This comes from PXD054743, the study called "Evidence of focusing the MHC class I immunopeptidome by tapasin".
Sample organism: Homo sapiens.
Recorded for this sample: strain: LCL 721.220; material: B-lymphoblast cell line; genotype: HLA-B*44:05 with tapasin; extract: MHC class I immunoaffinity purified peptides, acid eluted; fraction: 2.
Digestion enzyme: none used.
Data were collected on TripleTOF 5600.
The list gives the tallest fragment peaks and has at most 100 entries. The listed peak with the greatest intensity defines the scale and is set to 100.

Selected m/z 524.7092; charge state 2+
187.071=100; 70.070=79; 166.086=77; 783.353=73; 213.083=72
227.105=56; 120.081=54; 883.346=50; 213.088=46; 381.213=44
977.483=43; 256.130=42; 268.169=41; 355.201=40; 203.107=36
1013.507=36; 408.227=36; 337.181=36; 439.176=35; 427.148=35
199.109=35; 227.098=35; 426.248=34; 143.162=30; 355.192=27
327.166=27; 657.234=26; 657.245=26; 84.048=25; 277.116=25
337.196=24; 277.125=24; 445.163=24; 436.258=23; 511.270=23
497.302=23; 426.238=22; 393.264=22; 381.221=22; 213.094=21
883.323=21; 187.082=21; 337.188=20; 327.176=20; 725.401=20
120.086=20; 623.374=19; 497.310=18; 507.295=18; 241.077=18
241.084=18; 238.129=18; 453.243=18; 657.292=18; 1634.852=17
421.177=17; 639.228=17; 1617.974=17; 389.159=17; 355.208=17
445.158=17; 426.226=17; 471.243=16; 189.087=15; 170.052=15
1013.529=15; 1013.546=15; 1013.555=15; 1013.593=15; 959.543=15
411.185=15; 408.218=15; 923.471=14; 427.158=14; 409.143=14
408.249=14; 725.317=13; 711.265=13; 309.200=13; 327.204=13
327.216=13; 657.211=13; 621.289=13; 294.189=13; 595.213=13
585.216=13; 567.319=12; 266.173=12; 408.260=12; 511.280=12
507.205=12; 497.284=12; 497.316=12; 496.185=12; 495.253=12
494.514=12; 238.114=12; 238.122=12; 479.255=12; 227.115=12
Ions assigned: 166.086 = y1 +F, 507.205 = y4 +DPE, 445.158 = b4, 657.234 = b6 +PD, 883.323 = b8 +PE, 277.116 = y2-H2O, 241.084 = b2-H2O, 427.148 = b4-H2O, 639.228 = b6-H2O, 120.081 = F immonium
Potential peptides:
  EEGEPDPEF 90%
Modified residues: none
Elemental formula: C45H61N9O20
Mass error: +0.5 ppm
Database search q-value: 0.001
Protein match: Spectrin alpha chain, non-erythrocytic 1 (SPTAN1, Q13813)
Taxon: Homo sapiens
Neutral mass: 1047.404 Da
Order not shown by the fragments: E1-E4, P7-E8